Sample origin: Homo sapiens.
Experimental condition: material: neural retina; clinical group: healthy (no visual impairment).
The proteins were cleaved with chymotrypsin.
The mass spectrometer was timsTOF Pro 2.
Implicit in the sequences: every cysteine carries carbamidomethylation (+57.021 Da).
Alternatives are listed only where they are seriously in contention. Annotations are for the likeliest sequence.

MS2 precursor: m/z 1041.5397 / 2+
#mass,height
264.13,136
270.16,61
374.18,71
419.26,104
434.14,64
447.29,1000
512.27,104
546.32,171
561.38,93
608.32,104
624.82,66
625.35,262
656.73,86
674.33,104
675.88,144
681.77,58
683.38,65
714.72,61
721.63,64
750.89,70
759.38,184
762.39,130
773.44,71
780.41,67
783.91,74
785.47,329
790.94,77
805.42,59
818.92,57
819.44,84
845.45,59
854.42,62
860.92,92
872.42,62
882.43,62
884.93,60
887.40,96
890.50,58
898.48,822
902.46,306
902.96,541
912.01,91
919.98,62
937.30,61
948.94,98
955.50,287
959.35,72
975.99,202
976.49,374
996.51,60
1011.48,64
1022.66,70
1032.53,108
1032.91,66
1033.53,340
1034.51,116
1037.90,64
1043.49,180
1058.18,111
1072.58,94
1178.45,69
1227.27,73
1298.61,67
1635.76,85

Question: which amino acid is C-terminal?
L/I, that is, leucine or isoleucine.

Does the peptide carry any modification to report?
None to report.

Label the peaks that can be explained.
y7 = 785.47, y9 = 1072.58, y15^2 = 898.48, y16^2 = 955.50, b6 = 625.35, b8 = 882.43, b16^2 = 902.46, b17^2 = 975.99, b6-17 = 608.32, parent-18^2 = 1032.53, b16^2 13C = 902.96, b17^2 13C = 976.49

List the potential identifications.
1) TANPQLQEQMRPQLPAFL - high, 99%

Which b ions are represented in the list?
b6, b8, b16 and b17.

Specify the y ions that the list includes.
y7, y9, y15 and y16.

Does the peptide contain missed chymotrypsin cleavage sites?
After L6 and F17; 2 in total.

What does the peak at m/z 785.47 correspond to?
The signal at m/z 785.47 is annotated y7: the last 7 residues (PQLPAFL), charge 1+.